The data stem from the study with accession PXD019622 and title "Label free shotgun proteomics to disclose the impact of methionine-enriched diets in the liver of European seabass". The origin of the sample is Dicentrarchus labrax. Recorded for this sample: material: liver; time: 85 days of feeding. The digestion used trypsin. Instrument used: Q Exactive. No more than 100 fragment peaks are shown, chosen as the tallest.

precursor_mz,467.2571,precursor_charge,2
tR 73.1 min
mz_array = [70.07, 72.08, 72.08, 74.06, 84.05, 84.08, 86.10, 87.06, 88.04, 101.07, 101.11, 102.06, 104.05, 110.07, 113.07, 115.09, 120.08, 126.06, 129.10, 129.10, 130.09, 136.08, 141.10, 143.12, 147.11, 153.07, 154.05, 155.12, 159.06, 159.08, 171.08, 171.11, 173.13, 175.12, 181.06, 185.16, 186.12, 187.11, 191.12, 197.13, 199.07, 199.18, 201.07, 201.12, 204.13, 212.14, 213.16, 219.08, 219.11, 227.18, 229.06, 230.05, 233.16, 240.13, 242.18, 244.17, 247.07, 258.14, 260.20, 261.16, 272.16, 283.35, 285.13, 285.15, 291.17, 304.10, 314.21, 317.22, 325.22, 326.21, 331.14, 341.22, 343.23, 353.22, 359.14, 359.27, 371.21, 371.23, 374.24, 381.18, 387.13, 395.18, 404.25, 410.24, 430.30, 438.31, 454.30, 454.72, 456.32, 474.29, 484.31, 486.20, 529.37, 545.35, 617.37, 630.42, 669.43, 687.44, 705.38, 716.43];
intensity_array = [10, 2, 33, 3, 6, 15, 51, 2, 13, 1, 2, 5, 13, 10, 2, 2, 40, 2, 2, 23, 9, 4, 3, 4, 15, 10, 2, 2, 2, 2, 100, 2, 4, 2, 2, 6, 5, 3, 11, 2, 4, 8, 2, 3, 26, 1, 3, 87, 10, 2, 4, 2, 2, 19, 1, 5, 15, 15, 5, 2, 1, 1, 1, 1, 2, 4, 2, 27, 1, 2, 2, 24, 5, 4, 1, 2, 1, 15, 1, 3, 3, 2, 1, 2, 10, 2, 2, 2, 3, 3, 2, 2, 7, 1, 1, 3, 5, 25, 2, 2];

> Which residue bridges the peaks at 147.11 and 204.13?
The separation is 57.02, consistent with glycine (G) at residue mass 57.02.

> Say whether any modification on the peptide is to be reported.
No modification to report.

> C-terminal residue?
Lysine, K.

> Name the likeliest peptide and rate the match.
1. DMGTVILGK	0.99

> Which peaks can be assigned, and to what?
219.08 -> a2+ | 86.10 -> L/I immonium | 72.08 -> V immonium | 317.22 -> y3+ | 204.13 -> y2+ | 687.44 -> y7+ | 129.10 -> y1-H2O+ | 240.13 -> int. GTV-H2O | 371.23 -> int. GTVI | 84.08 -> K-NH3 immonium | 247.07 -> b2+ | 147.11 -> y1+ | 258.14 -> int. GTV | 88.04 -> a1+ | 104.05 -> M immonium | 430.30 -> y4+ | 130.09 -> y1-NH3+ | 199.18 -> int. IL-CO | 529.37 -> y5+ | 185.16 -> int. VI-CO | 669.43 -> y7-H2O+ | 186.12 -> y2-H2O+ | 143.12 -> int. LG-CO | 173.13 -> int. TV-CO | 304.10 -> b3+ | 229.06 -> b2-H2O+ | 74.06 -> T immonium | 630.42 -> y6+ | 201.12 -> int. TV | 387.13 -> b4-H2O+ | 213.16 -> int. VI | 187.11 -> y2-NH3+ | 159.08 -> int. GT | 314.21 -> int. TVI | 227.18 -> int. IL | 171.11 -> int. LG | 101.11 -> K immonium | 486.20 -> b5-H2O+

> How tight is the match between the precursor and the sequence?
theoretical_mz=467.2573; error=-0.5 ppm.

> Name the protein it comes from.
Tr-type G domain-containing protein (gspt1l, A0A8C4H2C1), residues 418 to 426; it is shared, with other genes numbering 1.